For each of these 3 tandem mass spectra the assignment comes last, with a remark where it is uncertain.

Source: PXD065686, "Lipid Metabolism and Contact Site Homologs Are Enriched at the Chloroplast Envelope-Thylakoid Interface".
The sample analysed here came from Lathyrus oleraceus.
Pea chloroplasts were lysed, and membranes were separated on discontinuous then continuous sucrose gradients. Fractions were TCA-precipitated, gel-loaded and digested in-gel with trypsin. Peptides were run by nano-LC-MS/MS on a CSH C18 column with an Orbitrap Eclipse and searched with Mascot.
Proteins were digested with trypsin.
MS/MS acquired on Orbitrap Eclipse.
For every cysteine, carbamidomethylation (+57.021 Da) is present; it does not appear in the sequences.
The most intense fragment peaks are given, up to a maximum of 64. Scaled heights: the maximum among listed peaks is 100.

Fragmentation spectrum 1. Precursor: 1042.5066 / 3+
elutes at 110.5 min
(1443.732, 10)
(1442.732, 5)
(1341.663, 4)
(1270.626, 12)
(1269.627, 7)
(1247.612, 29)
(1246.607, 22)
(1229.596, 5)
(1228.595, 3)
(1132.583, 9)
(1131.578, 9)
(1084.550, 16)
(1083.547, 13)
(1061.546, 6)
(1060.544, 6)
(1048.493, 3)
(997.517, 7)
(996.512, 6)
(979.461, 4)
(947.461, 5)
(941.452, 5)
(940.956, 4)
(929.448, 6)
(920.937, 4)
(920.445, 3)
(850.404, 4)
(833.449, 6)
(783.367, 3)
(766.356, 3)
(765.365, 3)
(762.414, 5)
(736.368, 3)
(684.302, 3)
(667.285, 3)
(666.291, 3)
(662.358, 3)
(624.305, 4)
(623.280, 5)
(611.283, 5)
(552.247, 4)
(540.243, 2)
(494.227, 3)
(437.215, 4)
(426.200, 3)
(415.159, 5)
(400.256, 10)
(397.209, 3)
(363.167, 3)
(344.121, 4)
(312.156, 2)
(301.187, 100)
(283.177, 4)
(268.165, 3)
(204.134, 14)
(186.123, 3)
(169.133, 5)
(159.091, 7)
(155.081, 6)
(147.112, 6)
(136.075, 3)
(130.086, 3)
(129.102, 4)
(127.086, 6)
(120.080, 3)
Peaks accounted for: [(147.112, "y1"), (204.134, "y2"), (301.187, "y3"), (400.256, "y4"), (762.414, "y7"), (833.449, "y8"), (996.512, "y9"), (1083.547, "y10"), (1269.627, "y11"), (155.081, "b2"), (268.165, "b3"), (397.209, "b4"), (947.461, "b9"), (1060.544, "b10"), (1131.578, "b11"), (1246.607, "b12"), (1442.732, "b14"), (129.102, "y1-H2O"), (130.086, "y1-NH3"), (186.123, "y2-H2O"), (283.177, "y3-H2O"), (494.227, "b5-NH3"), (929.448, "b9-H2O"), (1228.595, "b12-H2O"), (127.086, "a2"), (312.156, "internal-DPV"), (344.121, "internal-NNN(deam)"), (363.167, "internal-TNF"), (415.159, "internal-NNN(deam)A"), (426.200, "internal-DPVN"), (437.215, "internal-LADH"), (540.243, "internal-PVNNN(deam)"), (611.283, "internal-PVNNN(deam)A"), (120.080, "immonium F"), (136.075, "immonium Y"), (159.091, "immonium W"), (997.517, "y9 M+1"), (1061.546, "b10 M+1"), (1084.550, "y10 M+1"), (1132.583, "b11 M+1"), (1247.612, "b12 M+1")]
Candidate: GPLENLADHLADPVNNN(deam)AWSYATNFVPGK, probability 25% / GPLENLADHLADPVNN(deam)NAWSYATNFVPGK, probability 25% / GPLENLADHLADPVNNNAWSYATNFVPGK as its M+1 isotope, probability 25% / GPLENLADHLADPVN(deam)NNAWSYATNFVPGK, probability 20%
Precursor neutral mass: 3124.498 Da

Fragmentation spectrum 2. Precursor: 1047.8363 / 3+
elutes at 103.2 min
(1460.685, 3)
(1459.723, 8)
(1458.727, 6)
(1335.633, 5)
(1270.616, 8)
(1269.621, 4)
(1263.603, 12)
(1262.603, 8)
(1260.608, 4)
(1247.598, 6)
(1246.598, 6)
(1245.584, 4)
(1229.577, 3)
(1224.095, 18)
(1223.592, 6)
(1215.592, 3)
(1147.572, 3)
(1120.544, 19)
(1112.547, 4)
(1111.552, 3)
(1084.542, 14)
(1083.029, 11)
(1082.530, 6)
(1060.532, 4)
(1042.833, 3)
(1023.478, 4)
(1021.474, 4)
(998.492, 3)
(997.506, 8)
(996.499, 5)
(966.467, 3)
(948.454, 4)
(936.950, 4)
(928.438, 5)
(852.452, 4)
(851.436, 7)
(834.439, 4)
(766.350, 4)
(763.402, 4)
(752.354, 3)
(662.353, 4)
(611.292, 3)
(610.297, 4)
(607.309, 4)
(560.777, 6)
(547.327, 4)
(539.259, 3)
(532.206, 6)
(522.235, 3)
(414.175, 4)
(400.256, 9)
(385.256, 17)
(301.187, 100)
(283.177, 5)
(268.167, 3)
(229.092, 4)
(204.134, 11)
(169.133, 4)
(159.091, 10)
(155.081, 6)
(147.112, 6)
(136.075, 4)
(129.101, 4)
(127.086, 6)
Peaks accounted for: [(147.112, "y1"), (204.134, "y2"), (301.187, "y3"), (400.256, "y4"), (547.327, "y5"), (662.353, "y6"), (763.402, "y7"), (834.439, "y8"), (997.506, "y9"), (1084.542, "y10"), (1270.616, "y11"), (155.081, "b2"), (268.167, "b3"), (1060.532, "b10"), (1147.572, "b11"), (1262.603, "b12"), (1458.727, "b14"), (129.101, "y1-H2O"), (283.177, "y3-H2O"), (607.309, "b6-NH3"), (1245.584, "b12-NH3"), (1460.685, "b27-H2O++"), (127.086, "a2"), (229.092, "internal-NN"), (414.175, "internal-NNNA"), (539.259, "internal-PVNNN"), (610.297, "internal-PVNNNA"), (136.075, "immonium Y"), (159.091, "immonium W"), (1263.603, "b12 M+1"), (1459.723, "b14 M+1")]
Candidate: GPLENLADHLSDPVNNNAWSYATN(deam)FVPGK, probability 99%
Formula: C140H205N37O46 | Calculated mass: 3140.4839 Da | Precursor error: +1.0 ppm | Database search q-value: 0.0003 | Precursor neutral mass: 3140.487 Da

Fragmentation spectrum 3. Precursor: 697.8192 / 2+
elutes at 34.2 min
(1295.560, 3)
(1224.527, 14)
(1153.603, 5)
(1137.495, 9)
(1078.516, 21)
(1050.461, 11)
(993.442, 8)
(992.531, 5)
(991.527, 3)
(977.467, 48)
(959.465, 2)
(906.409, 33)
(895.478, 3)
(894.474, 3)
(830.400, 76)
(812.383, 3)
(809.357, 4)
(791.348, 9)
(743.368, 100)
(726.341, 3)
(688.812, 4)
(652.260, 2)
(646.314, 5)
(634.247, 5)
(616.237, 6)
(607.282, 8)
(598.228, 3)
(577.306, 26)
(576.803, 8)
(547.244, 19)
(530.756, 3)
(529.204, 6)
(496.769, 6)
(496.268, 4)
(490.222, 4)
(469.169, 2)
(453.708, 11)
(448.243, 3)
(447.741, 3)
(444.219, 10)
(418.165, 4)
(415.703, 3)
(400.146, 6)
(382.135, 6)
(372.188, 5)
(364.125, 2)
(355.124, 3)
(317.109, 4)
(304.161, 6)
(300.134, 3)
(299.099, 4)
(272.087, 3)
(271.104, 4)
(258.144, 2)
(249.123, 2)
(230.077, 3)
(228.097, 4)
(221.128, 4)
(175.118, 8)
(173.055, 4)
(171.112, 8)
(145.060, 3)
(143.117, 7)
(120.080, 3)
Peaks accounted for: [(175.118, "y1"), (304.161, "y2"), (490.222, "y4"), (547.244, "y5"), (646.314, "y6"), (743.368, "y7"), (372.188, "y7++"), (830.400, "y8"), (415.703, "y8++"), (977.467, "y9"), (1078.516, "y10"), (173.055, "b2"), (230.077, "b3"), (317.109, "b4"), (652.260, "b7"), (726.341, "y7-NH3"), (812.383, "y8-H2O"), (959.465, "y9-H2O"), (530.756, "y10-H2O++"), (299.099, "b4-H2O"), (400.146, "b5-H2O"), (634.247, "b7-H2O"), (145.060, "a2"), (688.812, "prec-H2O++"), (221.128, "internal-TF-CO"), (249.123, "internal-TF"), (120.080, "immonium F")]
Candidate: GDGSTFSPVGGEER, probability 90%
Formula: C57H87N17O24 | Calculated mass: 1393.6110 Da | Precursor error: +9.2 ppm | Precursor neutral mass: 1393.624 Da